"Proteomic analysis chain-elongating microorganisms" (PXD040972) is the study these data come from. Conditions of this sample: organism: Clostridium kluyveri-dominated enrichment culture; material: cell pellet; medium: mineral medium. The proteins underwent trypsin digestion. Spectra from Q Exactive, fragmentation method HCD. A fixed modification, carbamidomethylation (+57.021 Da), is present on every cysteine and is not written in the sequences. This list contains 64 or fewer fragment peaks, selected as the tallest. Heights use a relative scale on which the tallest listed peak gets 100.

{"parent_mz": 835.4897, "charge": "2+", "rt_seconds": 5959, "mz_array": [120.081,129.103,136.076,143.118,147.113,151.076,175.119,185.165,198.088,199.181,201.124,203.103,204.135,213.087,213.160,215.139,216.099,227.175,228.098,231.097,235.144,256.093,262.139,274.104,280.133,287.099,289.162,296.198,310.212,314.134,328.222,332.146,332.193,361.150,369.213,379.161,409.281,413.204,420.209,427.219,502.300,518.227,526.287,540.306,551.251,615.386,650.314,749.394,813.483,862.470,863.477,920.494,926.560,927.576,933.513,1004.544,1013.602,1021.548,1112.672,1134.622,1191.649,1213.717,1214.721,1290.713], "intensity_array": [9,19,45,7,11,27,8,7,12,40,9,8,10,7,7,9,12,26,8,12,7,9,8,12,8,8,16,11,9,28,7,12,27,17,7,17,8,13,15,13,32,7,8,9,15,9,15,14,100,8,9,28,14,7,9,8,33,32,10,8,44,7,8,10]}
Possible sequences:
1. IITETVSIPTIGIGAGK	99%
Chemical formula: C75H132N18O24 | Mass error: -0.8 ppm | Share of listed intensity explained: 42% | Backbone bonds with an ion: 12 of 16 | Precursor neutral mass: 1668.965 Da
Annotation:
129.103: y1-H2O
147.113: y1
199.181: a2
204.135: y2
227.175: b2
310.212: b3-H2O
314.134: int TET-H2O
328.222: b3
332.146: int TET
332.193: y4
369.213: int PTIG
502.300: y6
540.306: b5-H2O
615.386: y7
813.483: y9
926.560: y10
1013.602: y11
1112.672: y12
1213.717: y13
1214.721: y13 iso1